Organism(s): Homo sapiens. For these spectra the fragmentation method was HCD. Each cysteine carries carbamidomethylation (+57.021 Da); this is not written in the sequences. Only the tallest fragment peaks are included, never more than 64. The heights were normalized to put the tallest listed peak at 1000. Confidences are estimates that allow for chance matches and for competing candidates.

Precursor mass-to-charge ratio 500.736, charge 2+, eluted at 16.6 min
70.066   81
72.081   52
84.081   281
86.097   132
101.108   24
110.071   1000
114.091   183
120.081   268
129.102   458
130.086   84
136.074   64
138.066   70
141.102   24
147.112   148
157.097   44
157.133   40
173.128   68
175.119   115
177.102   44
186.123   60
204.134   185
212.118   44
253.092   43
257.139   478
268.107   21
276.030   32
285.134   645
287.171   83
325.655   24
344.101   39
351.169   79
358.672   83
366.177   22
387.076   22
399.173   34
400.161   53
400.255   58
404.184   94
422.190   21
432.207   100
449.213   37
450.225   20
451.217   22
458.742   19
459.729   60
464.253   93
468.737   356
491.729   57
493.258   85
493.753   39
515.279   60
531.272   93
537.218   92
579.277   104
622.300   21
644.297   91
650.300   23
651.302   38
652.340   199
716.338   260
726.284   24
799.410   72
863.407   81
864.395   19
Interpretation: HFHDIM[Oxidation]GK
Confidence: 99%
Next best: none in contention
Modified residues: oxidation on M6
Theoretical neutral mass: 999.4596 Da
Explained intensity: 79%
Species: Homo sapiens
Residues the ladder does not order: none
Identified fragments: imm(K-NH3) = 84.081 | imm(L/I) = 86.097 | imm(K) = 101.108 | imm(H) = 110.071 | imm(F) = 120.081 | y1-H2O = 129.102 | y1-NH3 = 130.086 | y1 = 147.112 | y2-H2O = 186.123 | y2 = 204.134 | internal-HD = 253.092 | a2 = 257.139 | b2 = 285.134 | y3-CH4SO = 287.171 | b5++ = 325.655 | y3 = 351.169 | y6++ = 358.672 | internal-HDI = 366.177 | b6++ = 399.173 | internal-FHD = 400.161 | y4-CH4SO = 400.255 | b3-H2O = 404.184 | b3 = 422.190 | y7++ = 432.207 | y4 = 464.253 | prec-CH4SO++ = 468.737 | prec-H2O++ = 491.729 | y5-CH4SO = 515.279 | b4 = 537.218 | y5 = 579.277 | b5 = 650.300 | y6-CH4SO = 652.340 | y6 = 716.338 | y7-CH4SO = 799.410 | y7 = 863.407